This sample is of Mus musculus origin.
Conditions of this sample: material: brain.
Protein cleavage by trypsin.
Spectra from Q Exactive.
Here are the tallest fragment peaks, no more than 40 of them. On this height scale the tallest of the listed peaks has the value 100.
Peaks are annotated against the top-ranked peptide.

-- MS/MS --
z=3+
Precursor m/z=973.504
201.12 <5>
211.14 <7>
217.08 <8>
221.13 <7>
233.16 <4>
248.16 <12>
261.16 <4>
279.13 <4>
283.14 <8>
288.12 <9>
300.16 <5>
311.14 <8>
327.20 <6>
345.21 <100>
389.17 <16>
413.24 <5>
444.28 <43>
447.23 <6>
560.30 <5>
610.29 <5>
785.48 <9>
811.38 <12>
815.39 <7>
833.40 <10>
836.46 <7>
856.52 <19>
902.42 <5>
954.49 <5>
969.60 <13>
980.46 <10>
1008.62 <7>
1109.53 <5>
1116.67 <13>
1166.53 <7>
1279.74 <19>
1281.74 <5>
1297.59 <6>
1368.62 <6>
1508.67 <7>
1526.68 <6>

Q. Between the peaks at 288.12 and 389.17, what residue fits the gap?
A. The interval measures 101.05 and matches threonine (T), residue mass 101.05.

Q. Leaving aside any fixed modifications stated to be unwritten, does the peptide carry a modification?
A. No, nothing to report.

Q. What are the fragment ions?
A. int SL 201.12, int DT 217.08, int LF-CO 233.16, y2+ 248.16, int LF 261.16, int YF-CO 283.14, b3+ 288.12, int LAD 300.16, int YF 311.14, y3-H2O+ 327.20, y3+ 345.21, b4+ 389.17, int LADL 413.24, y4+ 444.28, int LFEG 447.23, y7+ 785.48, b8-H2O+ 815.39, b8+ 833.40, y8+ 856.52, y9+ 969.60, b9+ 980.46, b10+ 1109.53, y10+ 1116.67, b11+ 1166.53, y11+ 1279.74, b12+ 1297.59, b13+ 1368.62, b15-H2O+ 1508.67, b15+ 1526.68

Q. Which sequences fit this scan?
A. TADTPFSLFEGMAGTIYFLADLLVPTK
How sure: very high